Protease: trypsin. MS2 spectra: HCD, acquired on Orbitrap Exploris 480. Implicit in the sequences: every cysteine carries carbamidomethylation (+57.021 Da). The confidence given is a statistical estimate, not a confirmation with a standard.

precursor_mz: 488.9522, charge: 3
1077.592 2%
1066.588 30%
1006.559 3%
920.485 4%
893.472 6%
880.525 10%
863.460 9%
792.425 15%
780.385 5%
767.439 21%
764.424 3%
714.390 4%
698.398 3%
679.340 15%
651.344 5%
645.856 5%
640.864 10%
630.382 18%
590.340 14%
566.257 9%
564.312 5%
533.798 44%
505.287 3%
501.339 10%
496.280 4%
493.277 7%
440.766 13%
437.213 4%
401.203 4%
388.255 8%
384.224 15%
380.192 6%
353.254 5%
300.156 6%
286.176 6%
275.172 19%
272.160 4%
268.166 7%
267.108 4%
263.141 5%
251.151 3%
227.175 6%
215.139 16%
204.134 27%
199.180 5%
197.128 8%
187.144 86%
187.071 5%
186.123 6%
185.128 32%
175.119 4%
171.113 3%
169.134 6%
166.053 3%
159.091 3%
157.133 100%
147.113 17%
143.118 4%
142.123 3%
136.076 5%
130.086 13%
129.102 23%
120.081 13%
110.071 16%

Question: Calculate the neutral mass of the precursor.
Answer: Result 1463.835 Da; calc: (m/z − 1.00728) × 3.

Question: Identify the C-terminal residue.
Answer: The residue is lysine (K).

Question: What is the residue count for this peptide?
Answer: It contains 14 residues.

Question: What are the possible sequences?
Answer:
* ALTIGELHELLAGK (firm)

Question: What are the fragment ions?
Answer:
ion	m/z
immonium H	110.071
y1-H2O	129.102
y1-NH3	130.086
internal-IG-CO	143.118
y1	147.113
a2	157.133
internal-IG	171.113
b2	185.128
y2-H2O	186.123
internal-GE	187.071
internal-LT-CO	187.144
internal-LT-H2O	197.128
internal-LL-CO	199.180
y2	204.134
internal-LT	215.139
internal-LL	227.175
internal-LH	251.151
internal-HE	267.108
b3-H2O	268.166
internal-TIG	272.160
y3	275.172
b3	286.176
internal-IGE	300.156
internal-ELH	380.192
y7++	384.224
y4	388.255
internal-TIGE	401.203
internal-GELH	437.213
y8++	440.766
internal-LHEL	493.277
y9-H2O++	496.280
y5	501.339
y9++	505.287
y10++	533.798
y11++	590.340
y6	630.382
y12++	640.864
y7	767.439
y8	880.525
y10	1066.588
b10	1077.592